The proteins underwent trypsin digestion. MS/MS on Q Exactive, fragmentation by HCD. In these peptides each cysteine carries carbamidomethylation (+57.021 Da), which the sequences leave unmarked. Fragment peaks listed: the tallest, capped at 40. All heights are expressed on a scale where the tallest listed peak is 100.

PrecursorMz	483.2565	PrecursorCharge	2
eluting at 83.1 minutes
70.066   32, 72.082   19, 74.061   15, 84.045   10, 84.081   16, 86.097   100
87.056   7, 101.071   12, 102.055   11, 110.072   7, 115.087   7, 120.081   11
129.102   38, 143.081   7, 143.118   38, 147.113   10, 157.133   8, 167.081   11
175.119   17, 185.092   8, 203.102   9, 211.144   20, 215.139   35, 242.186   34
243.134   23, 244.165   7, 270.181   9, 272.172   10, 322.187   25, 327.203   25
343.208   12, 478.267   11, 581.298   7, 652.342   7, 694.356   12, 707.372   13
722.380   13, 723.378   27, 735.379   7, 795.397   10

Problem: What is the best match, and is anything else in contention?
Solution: LEAATASFR
Certainty: confident, 99%

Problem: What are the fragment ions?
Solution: 74.061: T immonium; 84.045: E-H2O immonium; 86.097: L/I immonium; 102.055: E immonium; 120.081: F immonium; 175.119: y1; 215.139: a2; 243.134: b2; 322.187: y2; 581.298: y5; 652.342: y6; 723.378: y7

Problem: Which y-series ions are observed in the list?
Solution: y1, y2, y5, y6 and y7.

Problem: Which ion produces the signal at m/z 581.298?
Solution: You are looking at y5 at m/z 581.298, which corresponds to the last 5 residues (TASFR), charge 1+.